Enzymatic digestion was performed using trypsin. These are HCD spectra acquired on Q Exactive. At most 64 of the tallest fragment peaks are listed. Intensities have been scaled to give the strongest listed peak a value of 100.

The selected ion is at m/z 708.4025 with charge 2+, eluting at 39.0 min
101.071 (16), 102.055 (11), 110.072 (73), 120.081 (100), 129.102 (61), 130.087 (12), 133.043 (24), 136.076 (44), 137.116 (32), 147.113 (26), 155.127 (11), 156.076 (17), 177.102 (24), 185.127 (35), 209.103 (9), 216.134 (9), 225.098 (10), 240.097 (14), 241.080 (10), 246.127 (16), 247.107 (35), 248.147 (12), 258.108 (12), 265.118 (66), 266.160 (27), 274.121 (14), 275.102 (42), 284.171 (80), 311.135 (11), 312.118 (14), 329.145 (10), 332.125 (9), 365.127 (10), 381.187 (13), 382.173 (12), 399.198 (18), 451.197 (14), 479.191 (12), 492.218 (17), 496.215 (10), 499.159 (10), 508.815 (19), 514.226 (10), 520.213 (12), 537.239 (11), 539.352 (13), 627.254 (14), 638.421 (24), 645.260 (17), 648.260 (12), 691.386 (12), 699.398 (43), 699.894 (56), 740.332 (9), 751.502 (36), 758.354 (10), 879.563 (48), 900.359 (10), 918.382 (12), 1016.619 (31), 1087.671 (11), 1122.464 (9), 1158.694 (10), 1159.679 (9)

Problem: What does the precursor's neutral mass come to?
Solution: 1414.790 Da = 2 × (m/z − 1.00728).

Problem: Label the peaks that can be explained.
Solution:
ion	m/z
y1 +R(+10)	185.127
y4 +QLI	539.352
y5 +V	638.421
y6 +I	751.502
y7 +Q	879.563
y8 +H	1016.619
y8 2+	508.815
y9 +A	1087.671
y10 +A	1158.694
b2 +QE	258.108
b3 +A	329.145
b5 +AH	537.239
b2-H2O	240.097
b2-NH3	241.080
b3-H2O	311.135
b3-NH3	312.118
b4-H2O	382.173
b5-NH3	520.213
b7-NH3 2+	381.187
a1	101.071
parent-H2O 2+	699.398
parent-NH3 2+	699.894
E immonium	102.055
H immonium	110.072

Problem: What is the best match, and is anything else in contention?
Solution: QEAAHQIVQLIR(+10)
Confidence: very high